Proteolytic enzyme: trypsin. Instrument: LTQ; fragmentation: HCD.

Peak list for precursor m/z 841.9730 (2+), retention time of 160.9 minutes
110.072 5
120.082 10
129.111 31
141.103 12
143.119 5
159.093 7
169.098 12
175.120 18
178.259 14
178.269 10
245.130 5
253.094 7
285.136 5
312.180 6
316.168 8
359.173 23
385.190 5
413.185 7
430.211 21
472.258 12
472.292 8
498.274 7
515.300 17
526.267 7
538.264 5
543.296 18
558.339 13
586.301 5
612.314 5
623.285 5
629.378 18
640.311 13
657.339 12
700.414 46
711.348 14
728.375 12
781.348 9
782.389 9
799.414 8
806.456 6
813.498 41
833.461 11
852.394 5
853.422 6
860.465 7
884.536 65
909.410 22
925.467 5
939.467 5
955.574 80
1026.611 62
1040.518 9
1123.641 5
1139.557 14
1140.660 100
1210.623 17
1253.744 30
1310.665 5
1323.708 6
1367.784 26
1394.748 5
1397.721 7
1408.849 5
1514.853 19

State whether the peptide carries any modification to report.
The answer is no.

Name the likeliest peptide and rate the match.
{"APFNLNAAAIAAGAAAIR": 0.99}

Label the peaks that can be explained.
1140.66 y13, 955.57 y11, 884.54 y10, 1026.61 y12, 700.41 y8, 813.50 y9, 1253.74 y14, 1367.78 y15, 359.17 int PFN, 430.21 b4, 1514.85 y16, 175.12 y1, 543.30 b5, 629.38 y7, 515.30 a5, 711.35 b7-NH3, 558.34 y6, 640.31 b6-NH3, 141.10 a2, 657.34 b6, 472.26 int PFNL, 169.10 b2, 728.38 b7, 833.46 p-NH3^2, 120.08 imm(F), 782.39 b8-NH3, 316.17 b3, 799.41 b8, 413.19 b4-NH3, 526.27 b5-NH3, 853.42 b9-NH3, 806.46 y17^2, 245.13 int PF, 586.30 int PFNLN

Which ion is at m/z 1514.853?
m/z 1514.853 is identified as y16, representing the last 16 residues (FNLNAAAIAAGAAAIR), charge 1+.

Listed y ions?
y1, y6, y7, y8, y9, y10, y11, y12, y13, y14, y15, y16 and y17.

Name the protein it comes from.
Histidinol-phosphate aminotransferase (hisCch2, Q2K3M8), residues 247 to 264.

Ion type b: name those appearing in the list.
b2, b3, b4, b5, b6, b7 and b8.